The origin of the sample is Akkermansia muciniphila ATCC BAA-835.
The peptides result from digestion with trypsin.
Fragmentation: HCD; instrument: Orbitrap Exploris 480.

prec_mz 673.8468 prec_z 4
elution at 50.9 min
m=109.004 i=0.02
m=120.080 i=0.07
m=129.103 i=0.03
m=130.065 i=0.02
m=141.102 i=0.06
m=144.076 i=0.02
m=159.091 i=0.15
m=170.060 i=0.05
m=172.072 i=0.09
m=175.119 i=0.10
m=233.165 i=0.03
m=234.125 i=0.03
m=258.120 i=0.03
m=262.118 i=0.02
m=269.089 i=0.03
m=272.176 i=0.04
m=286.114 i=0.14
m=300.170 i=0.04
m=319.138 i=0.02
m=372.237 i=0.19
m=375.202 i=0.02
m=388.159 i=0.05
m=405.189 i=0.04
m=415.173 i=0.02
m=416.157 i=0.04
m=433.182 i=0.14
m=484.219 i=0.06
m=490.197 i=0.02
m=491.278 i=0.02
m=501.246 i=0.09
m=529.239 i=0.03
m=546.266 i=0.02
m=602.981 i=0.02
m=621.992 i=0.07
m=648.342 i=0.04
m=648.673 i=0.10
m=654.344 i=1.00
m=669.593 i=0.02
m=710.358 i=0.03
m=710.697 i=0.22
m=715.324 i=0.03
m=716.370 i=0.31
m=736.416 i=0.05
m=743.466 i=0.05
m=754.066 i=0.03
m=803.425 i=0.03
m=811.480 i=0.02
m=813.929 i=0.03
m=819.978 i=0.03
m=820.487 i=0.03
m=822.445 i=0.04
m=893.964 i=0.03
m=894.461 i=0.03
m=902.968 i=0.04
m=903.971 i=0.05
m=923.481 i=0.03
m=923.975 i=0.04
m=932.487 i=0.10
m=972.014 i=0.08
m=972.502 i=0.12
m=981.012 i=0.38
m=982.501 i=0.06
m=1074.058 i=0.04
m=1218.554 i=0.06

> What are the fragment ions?
175.119 = y1, 743.466 = y5, 372.237 = y5 2+, 736.416 = y11 2+, 491.278 = y11 3+, 822.445 = y13 2+, 903.971 = y14 2+, 602.981 = y14 3+, 932.487 = y15 2+, 621.992 = y15 3+, 981.012 = y16 2+, 654.344 = y16 3+, 1074.058 = y17 2+, 716.370 = y17 3+, 754.066 = y18 3+, 172.072 = b2, 286.114 = b3, 433.182 = b4, 546.266 = b5, 813.929 = y13-NH3 2+, 923.481 = y15-H2O 2+, 923.975 = y15-NH3 2+, 972.014 = y16-H2O 2+, 972.502 = y16-NH3 2+, 269.089 = b3-NH3, 415.173 = b4-H2O, 416.157 = b4-NH3, 529.239 = b5-NH3, 715.324 = b6-NH3, 144.076 = a2, 258.120 = a3, 405.189 = a4, 669.593 = prec-NH3 4+, 234.125 = internal NF-CO, 262.118 = internal NF, 272.176 = internal IW-CO, 300.170 = internal IW, 319.138 = internal GNF, 375.202 = internal NFI, 120.080 = immonium F, 159.091 = immonium W

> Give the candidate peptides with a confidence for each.
NGNFIWPGYGDNMRVLDWILRR
Confidence: firm

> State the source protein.
Phosphoenolpyruvate carboxykinase [GTP] (pckG, B2URF0), residues 509 to 530.

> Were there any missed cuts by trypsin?
2 missed: after R14 and R21.